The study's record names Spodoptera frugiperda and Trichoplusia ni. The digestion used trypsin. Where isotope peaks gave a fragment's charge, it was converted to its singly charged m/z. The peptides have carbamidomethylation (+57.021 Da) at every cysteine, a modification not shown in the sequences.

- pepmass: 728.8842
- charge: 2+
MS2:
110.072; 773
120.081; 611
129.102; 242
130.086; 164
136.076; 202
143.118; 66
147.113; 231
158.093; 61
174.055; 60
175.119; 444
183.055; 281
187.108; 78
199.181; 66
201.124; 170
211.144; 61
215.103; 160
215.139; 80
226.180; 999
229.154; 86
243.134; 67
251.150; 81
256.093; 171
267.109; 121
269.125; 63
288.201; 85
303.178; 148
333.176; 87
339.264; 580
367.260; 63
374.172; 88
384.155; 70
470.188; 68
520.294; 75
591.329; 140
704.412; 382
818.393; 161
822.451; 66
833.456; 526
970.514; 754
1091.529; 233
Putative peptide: [Gln->pyro-Glu]-QYVLHELATMLR
Assignment confidence: 99%
Chemical formula: C66H105N17O18S; Precursor mass error: -0.4 ppm; Matched intensity: 40%; Cleavages seen: 8 of 11; Neutral mass: 1455.754 Da; Residues the ladder does not order: Q1-V3, T9-M10
Peak assignments: H immonium (110.072), Y immonium (136.076), y1-NH3 (158.093), y1 (175.119), y2 (288.201), b3 (374.172), y4 (520.294), y5 (591.329), y6 (704.412), y7 (833.456), y8 (970.514)